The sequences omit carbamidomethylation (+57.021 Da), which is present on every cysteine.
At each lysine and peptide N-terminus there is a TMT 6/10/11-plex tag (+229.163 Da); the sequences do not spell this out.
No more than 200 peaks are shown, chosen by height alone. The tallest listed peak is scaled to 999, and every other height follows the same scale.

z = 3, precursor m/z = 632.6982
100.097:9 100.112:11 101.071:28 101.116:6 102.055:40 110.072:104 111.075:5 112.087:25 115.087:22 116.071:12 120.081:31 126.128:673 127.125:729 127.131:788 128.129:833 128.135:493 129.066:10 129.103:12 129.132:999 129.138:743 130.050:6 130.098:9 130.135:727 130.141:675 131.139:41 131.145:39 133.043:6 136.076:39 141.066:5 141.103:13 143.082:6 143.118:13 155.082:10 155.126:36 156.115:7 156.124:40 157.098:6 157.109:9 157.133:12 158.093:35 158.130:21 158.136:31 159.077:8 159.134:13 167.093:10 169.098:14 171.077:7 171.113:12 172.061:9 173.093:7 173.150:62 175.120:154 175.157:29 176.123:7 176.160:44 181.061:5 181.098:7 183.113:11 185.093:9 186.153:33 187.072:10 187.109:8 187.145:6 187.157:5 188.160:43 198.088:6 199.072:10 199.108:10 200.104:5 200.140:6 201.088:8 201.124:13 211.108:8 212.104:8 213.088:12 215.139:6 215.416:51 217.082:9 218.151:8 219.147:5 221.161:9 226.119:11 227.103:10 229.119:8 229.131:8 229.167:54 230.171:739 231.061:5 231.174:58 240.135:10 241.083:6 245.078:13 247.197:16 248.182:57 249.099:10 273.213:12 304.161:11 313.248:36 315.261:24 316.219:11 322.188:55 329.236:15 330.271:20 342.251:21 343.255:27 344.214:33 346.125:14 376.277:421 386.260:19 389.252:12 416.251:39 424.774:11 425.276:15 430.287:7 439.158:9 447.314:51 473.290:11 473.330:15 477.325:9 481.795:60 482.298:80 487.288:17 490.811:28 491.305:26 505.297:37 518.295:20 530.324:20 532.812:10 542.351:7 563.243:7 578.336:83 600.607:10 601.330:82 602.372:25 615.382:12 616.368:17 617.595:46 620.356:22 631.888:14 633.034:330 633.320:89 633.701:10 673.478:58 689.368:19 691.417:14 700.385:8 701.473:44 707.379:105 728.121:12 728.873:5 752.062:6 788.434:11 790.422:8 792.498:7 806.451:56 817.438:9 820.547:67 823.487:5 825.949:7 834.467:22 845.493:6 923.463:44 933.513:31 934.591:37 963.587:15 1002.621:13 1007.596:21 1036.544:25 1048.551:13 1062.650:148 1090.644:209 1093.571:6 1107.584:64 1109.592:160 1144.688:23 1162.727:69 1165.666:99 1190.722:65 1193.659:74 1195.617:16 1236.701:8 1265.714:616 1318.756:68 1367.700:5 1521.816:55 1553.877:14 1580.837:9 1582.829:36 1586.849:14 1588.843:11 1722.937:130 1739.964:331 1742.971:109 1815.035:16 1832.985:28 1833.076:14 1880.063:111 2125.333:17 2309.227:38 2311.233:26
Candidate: NKFNQVESDK (99%)
PTMs: only the fixed ones
Calculated monoisotopic mass: 1895.0721 Da
Species: Homo sapiens
Precursor neutral mass: 1895.073 Da
Residues the ladder does not order: none
Annotated peaks:
Q immonium	101.071
E immonium	102.055
F immonium	120.081
reporter ion	126.128
reporter ion	127.125
reporter ion	127.131
reporter ion	128.129
reporter ion	128.135
reporter ion	129.132
reporter ion	129.138
reporter ion	130.135
reporter ion	130.141
reporter ion	131.139
reporter ion	131.145
intact tag	230.171
intact tag isotope	231.174
a1	316.219
b1	344.214
y1	376.277
b3²⁺	424.774
y2-H2O	473.290
b4²⁺	481.795
y2	491.305
y9³⁺	518.295
y3	578.336
a2	673.478
y4-H2O	689.368
b2	701.473
y4	707.379
y5-H2O	788.434
y5	806.451
a3	820.547
y7	1048.551
a5	1062.650
b5	1090.644
y8	1195.617
b7	1318.756

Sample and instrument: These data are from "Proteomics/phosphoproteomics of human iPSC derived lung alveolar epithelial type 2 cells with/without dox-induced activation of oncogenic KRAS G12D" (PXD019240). Derived from Homo sapiens. Conditions of this sample: strain: iPSC line with NKX2-1 GFP and SFTPC tdTomato reporters; material: iPSC-derived alveolar epithelial type 2 cells; genotype: doxycycline-inducible KRAS G12D in AAVS1; extract: whole proteome; tmt mix: doxycycline vs vehicle. The protease here was trypsin. Spectra were acquired on Q Exactive HF-X. Fragment m/z values are singly charged equivalents where a charge could be assigned, and as recorded otherwise.